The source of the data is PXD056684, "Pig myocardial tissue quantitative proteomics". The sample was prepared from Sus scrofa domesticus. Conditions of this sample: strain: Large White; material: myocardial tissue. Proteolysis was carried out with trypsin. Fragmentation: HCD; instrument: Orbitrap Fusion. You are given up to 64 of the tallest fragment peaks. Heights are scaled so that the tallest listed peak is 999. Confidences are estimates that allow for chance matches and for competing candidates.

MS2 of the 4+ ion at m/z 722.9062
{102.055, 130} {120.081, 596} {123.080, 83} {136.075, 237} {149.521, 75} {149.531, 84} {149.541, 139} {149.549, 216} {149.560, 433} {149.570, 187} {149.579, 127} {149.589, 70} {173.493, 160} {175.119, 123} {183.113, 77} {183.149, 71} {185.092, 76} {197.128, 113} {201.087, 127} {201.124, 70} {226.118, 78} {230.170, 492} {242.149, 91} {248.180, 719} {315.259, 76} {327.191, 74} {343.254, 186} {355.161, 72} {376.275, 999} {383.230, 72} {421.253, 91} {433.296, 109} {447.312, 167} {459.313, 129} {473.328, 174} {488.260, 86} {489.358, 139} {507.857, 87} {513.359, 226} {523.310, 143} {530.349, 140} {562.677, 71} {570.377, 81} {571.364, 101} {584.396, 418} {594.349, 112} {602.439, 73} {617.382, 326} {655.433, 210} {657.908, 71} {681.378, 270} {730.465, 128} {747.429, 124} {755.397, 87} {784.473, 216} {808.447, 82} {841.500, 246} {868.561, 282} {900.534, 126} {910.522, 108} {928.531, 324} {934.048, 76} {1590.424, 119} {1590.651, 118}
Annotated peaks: 376.275 = y_1 | 523.310 = y_2 | 594.349 = y_3 | 681.378 = y_4 | 343.254 = b_1 | 513.359 = b_3 | 584.396 = b_4 | 655.433 = b_5 | 784.473 = b_6 | 841.500 = b_7 | 928.531 = b_8 | 459.313 = y_2-CH4SO | 530.349 = y_3-CH4SO | 617.382 = y_4-CH4SO | 730.465 = y_5-CH4SO | 910.522 = b_8-H2O | 315.259 = a_1 | 900.534 = a_8 | 226.118 = internal-PAG | 242.149 = internal-GLA | 355.161 = internal-PAGE | 102.055 = imm(E) | 230.170 = tag ion
Candidate peptides:
  [TMT6plex]-LGLAAEGSPAGETVISVAELISAM[Oxidation]K[TMT6plex] (0.90)
Mods: a TMT 6/10/11-plex tag on the N-terminus, oxidation on M24 and a TMT 6/10/11-plex tag on K25; Matched intensity: 46%; Bonds covered: 11 of 24; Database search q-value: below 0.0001; Order taken from the database: G2-L3, P9-I21